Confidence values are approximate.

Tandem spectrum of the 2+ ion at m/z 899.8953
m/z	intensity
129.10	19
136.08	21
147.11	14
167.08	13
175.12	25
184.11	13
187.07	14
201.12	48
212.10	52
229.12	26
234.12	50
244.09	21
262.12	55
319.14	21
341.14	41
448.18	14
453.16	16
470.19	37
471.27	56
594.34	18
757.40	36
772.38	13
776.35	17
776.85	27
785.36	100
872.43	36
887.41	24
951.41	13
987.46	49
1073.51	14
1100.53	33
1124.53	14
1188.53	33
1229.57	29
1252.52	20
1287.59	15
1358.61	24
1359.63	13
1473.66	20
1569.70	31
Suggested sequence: NFGEVDSVDM(ox)M(ox)APGAAR (0.90)
Modified residues: oxidation on M10 and oxidation on M11
Elemental formula: C73H115N21O28S2
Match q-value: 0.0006
Protein's organism: Caenorhabditis elegans
Ion assignments:
129.10	19	?
136.08	21	?
147.11	14	?
167.08	13	?
175.12	25	y1
184.11	13	?
187.07	14	?
201.12	48	?
212.10	52	?
229.12	26	?
234.12	50	a2
244.09	21	?
262.12	55	b2
319.14	21	b3
341.14	41	?
448.18	14	b4
453.16	16	?
470.19	37	?
471.27	56	y5
594.34	18	?
757.40	36	?
772.38	13	y8-CH4SO
776.35	17	?
776.85	27	?
785.36	100	?
872.43	36	?
887.41	24	y9-CH4SO
951.41	13	y9
987.46	49	?
1073.51	14	y11-CH4SO
1100.53	33	?
1124.53	14	?
1188.53	33	y12-CH4SO
1229.57	29	?
1252.52	20	y12
1287.59	15	?
1358.61	24	?
1359.63	13	?
1473.66	20	y15-CH4SO
1569.70	31	?

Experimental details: The study's record names Caenorhabditis elegans and Homo sapiens. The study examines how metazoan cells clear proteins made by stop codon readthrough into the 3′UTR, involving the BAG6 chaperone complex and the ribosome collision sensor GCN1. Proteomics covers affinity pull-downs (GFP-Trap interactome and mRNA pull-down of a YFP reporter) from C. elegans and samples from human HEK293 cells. Protease for the digest: trypsin. Spectra from Q Exactive HF, fragmentation method HCD.